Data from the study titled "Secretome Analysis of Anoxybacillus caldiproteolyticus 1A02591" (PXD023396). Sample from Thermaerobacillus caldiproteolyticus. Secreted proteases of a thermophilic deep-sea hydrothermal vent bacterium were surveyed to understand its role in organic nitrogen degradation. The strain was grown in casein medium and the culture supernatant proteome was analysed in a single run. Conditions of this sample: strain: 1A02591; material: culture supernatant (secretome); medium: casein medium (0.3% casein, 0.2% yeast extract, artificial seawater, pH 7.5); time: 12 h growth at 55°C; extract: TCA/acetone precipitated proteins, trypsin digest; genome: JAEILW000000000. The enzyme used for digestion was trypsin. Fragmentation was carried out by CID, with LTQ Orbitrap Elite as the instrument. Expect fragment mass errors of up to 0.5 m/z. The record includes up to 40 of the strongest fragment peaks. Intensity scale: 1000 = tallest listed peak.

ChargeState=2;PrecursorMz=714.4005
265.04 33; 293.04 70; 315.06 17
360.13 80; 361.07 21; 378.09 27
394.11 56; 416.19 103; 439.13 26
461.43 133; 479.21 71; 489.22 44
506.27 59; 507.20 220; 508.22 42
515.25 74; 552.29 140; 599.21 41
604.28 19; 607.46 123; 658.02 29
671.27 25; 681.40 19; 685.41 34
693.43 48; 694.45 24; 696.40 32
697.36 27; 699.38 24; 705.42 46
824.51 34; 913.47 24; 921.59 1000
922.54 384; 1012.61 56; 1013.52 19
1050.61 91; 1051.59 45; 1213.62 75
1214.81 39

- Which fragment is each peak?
  416.19 y4; 515.25 y5; 824.51 y8; 921.59 y9; 461.43 y9 2+; 1050.61 y10; 1213.62 y11; 607.46 y11 2+; 658.02 y12 2+; 378.09 b3; 507.20 b4; 604.28 b5; 913.47 b8; 1012.61 b9; 693.43 y7-H2O; 360.13 b3-H2O; 489.22 b4-H2O; 699.38 b6-H2O; 479.21 a4; 705.42 p-H2O 2+; 361.07 b3-H2O isotope; 508.22 b4 isotope; 922.54 y9 isotope; 1013.52 b9 isotope; 1214.81 y11 isotope

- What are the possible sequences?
  ITYEPLPVVGSPR (0.99)

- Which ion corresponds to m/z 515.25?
  That's y5 at m/z 515.25, in other words the last 5 residues (VGSPR), charge 1+.

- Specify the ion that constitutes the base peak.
  The peak at m/z 921.59 belongs to y9, i.e. the last 9 residues (PLPVVGSPR), charge 1+.

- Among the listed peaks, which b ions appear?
  b3, b4, b5, b8 and b9.

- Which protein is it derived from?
  CO/xanthine dehydrogenase Mo-binding subunit (HNR31_003465, A0A7V9Z9P0), residues 113 to 125.